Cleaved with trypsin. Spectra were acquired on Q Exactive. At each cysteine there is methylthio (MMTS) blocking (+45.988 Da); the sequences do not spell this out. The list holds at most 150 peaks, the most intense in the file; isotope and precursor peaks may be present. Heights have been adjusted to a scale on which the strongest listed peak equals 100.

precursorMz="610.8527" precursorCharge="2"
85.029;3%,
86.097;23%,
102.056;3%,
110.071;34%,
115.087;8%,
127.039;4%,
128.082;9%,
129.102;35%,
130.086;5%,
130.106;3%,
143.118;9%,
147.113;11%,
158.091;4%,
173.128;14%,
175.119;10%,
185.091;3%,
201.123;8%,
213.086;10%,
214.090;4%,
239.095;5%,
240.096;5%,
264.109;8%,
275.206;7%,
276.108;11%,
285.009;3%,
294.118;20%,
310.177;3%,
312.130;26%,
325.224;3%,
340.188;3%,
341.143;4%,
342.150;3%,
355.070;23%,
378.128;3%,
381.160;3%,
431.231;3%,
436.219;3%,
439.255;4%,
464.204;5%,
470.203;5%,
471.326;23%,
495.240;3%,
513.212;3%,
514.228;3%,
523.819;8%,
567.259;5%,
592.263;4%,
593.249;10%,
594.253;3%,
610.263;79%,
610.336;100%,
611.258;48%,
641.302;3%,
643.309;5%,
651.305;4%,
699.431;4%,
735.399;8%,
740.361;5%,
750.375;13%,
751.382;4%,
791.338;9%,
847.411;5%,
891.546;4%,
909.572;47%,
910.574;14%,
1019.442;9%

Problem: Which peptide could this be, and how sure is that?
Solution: SSHPIEVPVKK, probability 0.99

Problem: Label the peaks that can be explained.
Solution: 86.097 is immonium L/I, 102.056 is immonium E, 110.071 is immonium H, 129.102 is y1-18, 130.086 is y1-17, 130.106 is y1-18 M+1, 147.113 is y1, 275.206 is y2, 294.118 is b3-18, 312.130 is b3, 325.224 is internal PVK, 340.188 is internal PIE, 439.255 is internal PIEV, 471.326 is y4, 523.819 is y9^2, 651.305 is b6, 699.431 is y6, 750.375 is b7, 751.382 is b7 M+1, 909.572 is y8, 910.574 is y8 M+1

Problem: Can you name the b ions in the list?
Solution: b3, b6 and b7.

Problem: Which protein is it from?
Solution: Aminopeptidase 2, mitochondrial (APE2, P32454), residues 459 to 469.

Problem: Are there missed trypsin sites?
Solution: 1 found, after K10.